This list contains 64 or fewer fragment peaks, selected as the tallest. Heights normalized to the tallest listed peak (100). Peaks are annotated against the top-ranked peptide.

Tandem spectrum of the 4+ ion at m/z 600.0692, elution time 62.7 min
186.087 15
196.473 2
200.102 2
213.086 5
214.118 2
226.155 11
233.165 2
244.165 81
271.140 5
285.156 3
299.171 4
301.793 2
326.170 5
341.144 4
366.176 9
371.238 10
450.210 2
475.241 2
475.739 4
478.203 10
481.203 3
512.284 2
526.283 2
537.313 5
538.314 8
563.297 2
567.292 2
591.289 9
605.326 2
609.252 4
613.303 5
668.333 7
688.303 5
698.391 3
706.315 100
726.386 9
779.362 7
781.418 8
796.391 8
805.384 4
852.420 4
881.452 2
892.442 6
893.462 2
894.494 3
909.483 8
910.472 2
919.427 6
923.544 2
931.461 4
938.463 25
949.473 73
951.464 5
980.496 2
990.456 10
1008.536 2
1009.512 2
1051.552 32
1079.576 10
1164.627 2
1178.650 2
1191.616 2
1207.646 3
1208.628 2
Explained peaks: 186.087 is int. AN, 200.102 is int. AQ, 213.086 is int. PD, 214.118 is int. NV, 226.155 is y_2-H2O, 244.165 is y_2, 271.140 is b_3, 285.156 is int. ANV, 299.171 is int. LAN, 326.170 is int. LPD, 341.144 is int. PGAD, 366.176 is int. DHI, 475.241 is y_9++, 478.203 is int. PGADH, 481.203 is int. DHID, 526.283 is b_10++, 591.289 is int. PGADHI, 613.303 is b_6, 698.391 is a_7, 726.386 is b_7, 852.420 is y_8, 910.472 is a_9, 931.461 is y_9-H2O, 938.463 is b_9, 949.473 is y_9, 1051.552 is b_10, 1164.627 is b_11
Candidate: AAQADRLPDLLANVPGADHIDPK
Estimated probability: 90%
Molecular formula: C104H169N31O34; Error: +1.2 ppm; Intensity explained: 57%; Backbone bonds with an ion: 9 of 22; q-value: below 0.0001; Protein: Ribosome assembly protein 1 (SMACR_00094, A0A8S8ZSA5); Organism: Sordaria macrospora; Observed mass: 2396.248 Da; Order not fixed by the main ion series: A1-Q3, A4-R6, P8-D9, A12-V14, G16-D21, P22-K23

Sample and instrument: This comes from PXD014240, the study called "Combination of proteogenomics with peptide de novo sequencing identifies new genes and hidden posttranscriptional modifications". Taxon: Sordaria macrospora. Sample details: strain: R19027 (wild type); genotype: wild type; genome: PRJNA391581; material: mycelium; time: 7 days; medium: BMM liquid medium; method: trypsin digestion, pH 8. Proteolysis was carried out with trypsin.